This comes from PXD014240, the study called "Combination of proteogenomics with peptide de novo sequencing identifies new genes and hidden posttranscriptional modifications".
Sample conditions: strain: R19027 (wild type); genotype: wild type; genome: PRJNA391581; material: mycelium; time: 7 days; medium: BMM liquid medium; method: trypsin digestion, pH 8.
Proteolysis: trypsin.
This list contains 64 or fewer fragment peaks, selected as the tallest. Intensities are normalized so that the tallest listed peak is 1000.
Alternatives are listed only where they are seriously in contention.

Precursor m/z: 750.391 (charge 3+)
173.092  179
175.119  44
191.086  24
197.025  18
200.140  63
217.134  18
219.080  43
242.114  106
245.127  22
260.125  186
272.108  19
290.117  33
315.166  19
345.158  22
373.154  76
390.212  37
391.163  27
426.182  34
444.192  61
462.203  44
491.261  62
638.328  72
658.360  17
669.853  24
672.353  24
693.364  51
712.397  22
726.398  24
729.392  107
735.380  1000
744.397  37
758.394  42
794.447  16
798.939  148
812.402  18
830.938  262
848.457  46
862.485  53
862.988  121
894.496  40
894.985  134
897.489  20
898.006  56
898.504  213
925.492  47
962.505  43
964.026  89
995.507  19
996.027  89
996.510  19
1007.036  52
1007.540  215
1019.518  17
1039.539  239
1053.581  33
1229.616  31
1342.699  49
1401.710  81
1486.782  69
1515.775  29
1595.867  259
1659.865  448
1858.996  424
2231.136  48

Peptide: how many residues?
Peptide length = 21 residues.

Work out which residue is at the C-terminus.
Arginine (R).

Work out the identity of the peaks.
{"y1 +R": 175.119, "y4 +GAS": 390.212, "y5 +T": 491.261, "y6 +F": 638.328, "y7 +P": 735.380, "y8 +L": 848.457, "y9 +N": 962.505, "y15": 1659.865, "y16++ +K": 894.496, "y17 +A": 1858.996, "b2 +TA": 173.092, "b3 +S": 260.125, "b4 +M": 391.163, "b5 +A": 462.203, "b10": 1053.581, "b13 +SM[Oxidation]N": 1401.710, "y2-NH3": 245.127, "y15-CH4SO": 1595.867, "y16-CH4SO++": 862.485, "b3-H2O": 242.114, "b4-H2O": 373.154, "b5-H2O": 444.192, "precursor-H2O+++": 744.397, "internal SM-CO": 191.086, "internal AK": 200.140, "internal SM": 219.080, "internal ASM-H2O": 272.108, "internal ASM": 290.117}

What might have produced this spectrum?
- TASMAKPRPISM[Oxidation]NLPFTGASR, very high, 99%

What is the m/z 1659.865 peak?
Identity of m/z 1659.865: y15 - the last 15 residues (PRPISMNLPFTGASR), charge 1+.

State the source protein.
Linoleate diol synthase (SMACR_09193, A0A8S9A3N1), residues 36 to 56.

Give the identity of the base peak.
m/z 735.380 is assigned as y7, that is, the last 7 residues (PFTGASR), charge 1+.

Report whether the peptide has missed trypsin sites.
Missed sites: 0.